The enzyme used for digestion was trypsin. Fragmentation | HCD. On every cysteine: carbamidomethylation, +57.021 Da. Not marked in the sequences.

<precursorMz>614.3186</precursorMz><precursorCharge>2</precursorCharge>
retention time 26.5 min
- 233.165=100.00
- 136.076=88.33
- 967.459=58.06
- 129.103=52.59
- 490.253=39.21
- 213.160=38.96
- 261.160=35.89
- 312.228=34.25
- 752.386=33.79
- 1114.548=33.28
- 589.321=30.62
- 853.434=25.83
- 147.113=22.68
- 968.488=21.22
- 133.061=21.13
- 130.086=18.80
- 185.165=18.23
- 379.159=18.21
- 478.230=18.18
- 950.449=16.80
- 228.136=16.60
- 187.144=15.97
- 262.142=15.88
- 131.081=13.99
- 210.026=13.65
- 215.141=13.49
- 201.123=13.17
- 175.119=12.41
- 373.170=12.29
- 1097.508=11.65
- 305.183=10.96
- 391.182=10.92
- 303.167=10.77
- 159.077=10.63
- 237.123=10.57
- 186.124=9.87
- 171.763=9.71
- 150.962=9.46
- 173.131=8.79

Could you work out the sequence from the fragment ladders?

From precursor m/z 614.3186 and charge 2+, the neutral mass comes to 1226.623 Da.

y series, C-terminal end first, starting from the mass of water plus a proton (19.018):
y1 147.113: +128.095 = K
y2 262.142: +115.029 = D
y3 391.182: +129.040 = E
y4 490.253: +99.071 = V
y5 589.321: +99.068 = V
y6 752.386: +163.065 = Y
y7 853.434: +101.048 = T
y9 1114.548: +261.114 = maybe F + N; order not shown
From: last y ion; to: whole peptide (MH+); difference: 113.08 = L/I

These steps get as far as L(261.114 Da)TYVVEDK, leaving the gaps open. Read L as L or I.

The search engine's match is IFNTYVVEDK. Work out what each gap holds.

- FN: calculated 261.111, observed 261.114
Its calculated mass is 1226.618 Da, and the precursor gives 1226.623.

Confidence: confident, 99%
Ions assigned:
y1: 147.11
y2: 262.14
y3: 391.18
y4: 490.25
y5: 589.32
y6: 752.39
y7: 853.43
y9: 1114.55
b2: 261.16
y1-18: 129.10
y1-17: 130.09
y3-18: 373.17
y8-17: 950.45
y9-17: 1097.51
a2: 233.17
internal NTYV: 478.23
imm Y: 136.08